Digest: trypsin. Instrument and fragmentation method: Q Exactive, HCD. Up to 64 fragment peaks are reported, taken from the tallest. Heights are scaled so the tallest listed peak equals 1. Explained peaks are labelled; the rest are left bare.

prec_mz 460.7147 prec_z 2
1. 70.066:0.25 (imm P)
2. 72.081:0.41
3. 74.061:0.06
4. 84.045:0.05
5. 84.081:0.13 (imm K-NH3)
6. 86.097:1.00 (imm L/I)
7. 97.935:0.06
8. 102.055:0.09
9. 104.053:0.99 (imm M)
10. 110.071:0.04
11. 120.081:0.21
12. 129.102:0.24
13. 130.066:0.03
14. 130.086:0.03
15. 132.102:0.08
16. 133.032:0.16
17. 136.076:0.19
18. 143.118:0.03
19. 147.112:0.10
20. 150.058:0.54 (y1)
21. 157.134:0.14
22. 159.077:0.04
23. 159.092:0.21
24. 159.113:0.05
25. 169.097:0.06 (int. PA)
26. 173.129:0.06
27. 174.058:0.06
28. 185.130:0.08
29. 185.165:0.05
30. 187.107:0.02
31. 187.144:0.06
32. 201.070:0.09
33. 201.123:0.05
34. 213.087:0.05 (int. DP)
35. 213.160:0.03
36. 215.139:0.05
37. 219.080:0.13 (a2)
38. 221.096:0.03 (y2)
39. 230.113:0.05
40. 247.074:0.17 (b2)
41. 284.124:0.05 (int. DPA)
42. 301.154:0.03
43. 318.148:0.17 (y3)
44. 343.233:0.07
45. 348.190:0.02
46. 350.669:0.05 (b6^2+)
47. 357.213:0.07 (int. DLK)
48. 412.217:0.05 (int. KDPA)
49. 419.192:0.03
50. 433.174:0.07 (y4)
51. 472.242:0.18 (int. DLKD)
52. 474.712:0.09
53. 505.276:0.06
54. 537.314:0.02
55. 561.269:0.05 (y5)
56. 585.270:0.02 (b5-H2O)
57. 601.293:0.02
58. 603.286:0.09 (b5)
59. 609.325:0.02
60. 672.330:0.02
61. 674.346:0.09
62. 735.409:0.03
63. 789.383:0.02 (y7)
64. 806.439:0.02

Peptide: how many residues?
8 amino acid residues.

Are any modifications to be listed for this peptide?
None to report.

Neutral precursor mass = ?
Result 919.415 Da; calc: (m/z − 1.00728) × 2.

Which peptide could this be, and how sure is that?
MDLKDPAM
Conf.: very strong, 99%
Other possibilities: none close

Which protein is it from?
Large ribosomal subunit protein eL28 (NEMVEDRAFT_v1g236761, A7RYT2), residues 104 to 111.